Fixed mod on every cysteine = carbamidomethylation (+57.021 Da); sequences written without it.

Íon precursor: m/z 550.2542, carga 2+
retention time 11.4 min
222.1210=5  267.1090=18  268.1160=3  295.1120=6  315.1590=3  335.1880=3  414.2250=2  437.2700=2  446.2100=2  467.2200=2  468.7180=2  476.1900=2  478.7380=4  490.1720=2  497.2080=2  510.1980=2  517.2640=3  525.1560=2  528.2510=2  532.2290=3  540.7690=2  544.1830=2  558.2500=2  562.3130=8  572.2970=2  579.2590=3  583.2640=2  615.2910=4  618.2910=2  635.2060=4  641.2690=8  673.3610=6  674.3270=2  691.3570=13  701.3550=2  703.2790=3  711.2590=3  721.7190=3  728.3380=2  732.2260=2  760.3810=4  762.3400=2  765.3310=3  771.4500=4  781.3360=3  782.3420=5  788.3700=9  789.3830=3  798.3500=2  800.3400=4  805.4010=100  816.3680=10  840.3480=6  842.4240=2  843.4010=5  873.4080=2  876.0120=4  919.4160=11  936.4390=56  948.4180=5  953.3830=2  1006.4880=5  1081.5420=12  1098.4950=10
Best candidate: YMNENISTK
Conf.: firm, 99%
PTMs: none
Explained intensity: 58%
Backbone bonds with an ion: 6 of 8
Protein match: T-complex protein 1 subunit alpha (PDIGIT_LOCUS1737, A0A9W4XKS5)
Location: 140-148
Protein's organism: Periconia digitata
Precursor neutral mass: 1098.494 Da
Residues the ladder does not order: N5-I6, S7-T8
Ion assignments:
y7+ 805.4010
y8+ 936.4390
a2+ 267.1090
y6+ 691.3570
y8-NH3+ 919.4160
y7-NH3+ 788.3700
y5+ 562.3130
b2+ 295.1120
y6-H2O+ 673.3610
b5-NH3+ 635.2060
y3+ 335.1880
b6+ 765.3310
b8+ 953.3830
y6-NH3+ 674.3270
y8++ 468.7180

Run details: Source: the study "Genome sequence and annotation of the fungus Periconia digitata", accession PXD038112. Sample source (organism): Periconia digitata. Experimental condition: strain: Y3 (CNCM I-4278); material: mycelium. For digestion, trypsin was used. Data were collected on timsTOF Pro.